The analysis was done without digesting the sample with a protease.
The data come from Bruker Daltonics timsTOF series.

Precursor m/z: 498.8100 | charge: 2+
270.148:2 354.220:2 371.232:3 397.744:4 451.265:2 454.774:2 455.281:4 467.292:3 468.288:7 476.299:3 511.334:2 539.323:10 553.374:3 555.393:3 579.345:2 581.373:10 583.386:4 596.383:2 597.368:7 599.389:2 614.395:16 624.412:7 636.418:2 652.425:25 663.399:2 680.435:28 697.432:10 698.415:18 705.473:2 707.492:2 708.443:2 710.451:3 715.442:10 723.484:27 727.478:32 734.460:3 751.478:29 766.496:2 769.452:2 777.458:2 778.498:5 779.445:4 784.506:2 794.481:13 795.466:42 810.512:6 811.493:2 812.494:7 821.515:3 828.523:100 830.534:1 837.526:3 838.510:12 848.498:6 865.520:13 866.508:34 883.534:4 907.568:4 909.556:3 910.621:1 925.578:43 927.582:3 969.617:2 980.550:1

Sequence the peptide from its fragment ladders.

The uncharged mass of the precursor at m/z 498.8100 (2+) is 995.605 Da.

The y ladder begins at 19.018 (water plus a proton) and is read from the C-terminus:
y ion 614.395: +595.377 = residues not identified by this step
y ion 727.478: +113.083 = L/I
y ion 828.523: +101.045 = T
y ion 925.578: +97.055 = P
Subtract the last y ion from the whole peptide (MH+): 71.03 = A

b ladder from the N-terminus, baseline proton = 1.007:
b ion 539.323: +538.316 = residues not identified by this step
b ion 751.478: +212.155 = a gap (could be L/I + V, in either order)
b ion 865.520: +114.042 = N
Last b -> MH+ - H2O (whole peptide): 113.08 = L/I

From b 539.323, y 614.395 and the neutral mass: 156.10 = R

Putting the steps together: APTLR{212.155}NL. This is not a full sequence. Leu and Ile weigh the same, so both are written L.

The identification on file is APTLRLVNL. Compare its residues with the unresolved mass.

212.155 Da is LV, whose residues add up to 212.152.
Peptide mass: 995.613 Da (calculated).

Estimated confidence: 0.99
Annotated peaks: y5 = 614.395, y6 = 727.478, y7 = 828.523, y8 = 925.578, b5 = 539.323, b7 = 751.478, b8 = 865.520, y5-NH3 = 597.368, y6-NH3 = 710.451, y7-H2O = 810.512, y7-NH3 = 811.493, y8-H2O = 907.568, b8-NH3 = 848.498, a5 = 511.334, a7 = 723.484, a8 = 837.526, int TLR = 371.232, int PTLR = 468.288, int PTLRL = 581.373, int PTLRLV = 680.435